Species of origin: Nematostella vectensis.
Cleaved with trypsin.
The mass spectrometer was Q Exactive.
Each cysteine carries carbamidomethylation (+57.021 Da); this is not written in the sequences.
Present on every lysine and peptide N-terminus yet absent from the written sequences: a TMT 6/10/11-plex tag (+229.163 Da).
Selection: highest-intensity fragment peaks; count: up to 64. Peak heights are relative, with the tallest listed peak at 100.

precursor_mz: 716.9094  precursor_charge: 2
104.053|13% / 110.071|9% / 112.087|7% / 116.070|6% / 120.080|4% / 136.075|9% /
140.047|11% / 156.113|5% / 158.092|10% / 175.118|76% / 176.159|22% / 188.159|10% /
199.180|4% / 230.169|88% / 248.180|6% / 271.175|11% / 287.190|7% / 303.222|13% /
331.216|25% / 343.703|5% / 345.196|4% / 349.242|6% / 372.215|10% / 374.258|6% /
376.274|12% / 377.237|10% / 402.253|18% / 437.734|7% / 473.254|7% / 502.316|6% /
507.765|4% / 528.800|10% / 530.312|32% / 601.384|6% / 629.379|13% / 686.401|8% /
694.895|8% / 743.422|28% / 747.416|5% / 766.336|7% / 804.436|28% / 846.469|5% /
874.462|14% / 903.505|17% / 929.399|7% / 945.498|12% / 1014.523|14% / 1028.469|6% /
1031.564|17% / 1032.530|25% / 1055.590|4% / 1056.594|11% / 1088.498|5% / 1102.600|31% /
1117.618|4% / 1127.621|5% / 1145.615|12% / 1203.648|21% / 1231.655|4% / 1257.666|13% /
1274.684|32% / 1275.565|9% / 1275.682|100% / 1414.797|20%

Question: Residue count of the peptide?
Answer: A total of 12 residues.

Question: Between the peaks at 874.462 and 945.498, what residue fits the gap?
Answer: Observed 71.036, residue mass 71.037, matched to alanine (A).

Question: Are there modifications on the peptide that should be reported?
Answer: Negative.

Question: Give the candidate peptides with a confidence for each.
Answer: TAQVGGMASLIR
Confidence: 0.99

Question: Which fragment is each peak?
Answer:
mz,ion
104.053,imm(M)
112.087,imm(R-NH3)
158.092,y1-NH3+
175.118,y1+
230.169,cleaved tag
271.175,y2-NH3+
303.222,a1+
331.216,b1+
374.258,a2+
402.253,b2+
502.316,a3+
530.312,b3+
601.384,a4+
629.379,b4+
686.401,b5+
743.422,b6+
747.416,y7+
804.436,y8+
846.469,a7+
874.462,b7+
903.505,y9+
945.498,b8+
1014.523,b9-H2O+
1031.564,y10+
1032.530,b9+
1102.600,y11+
1117.618,a10+
1145.615,b10+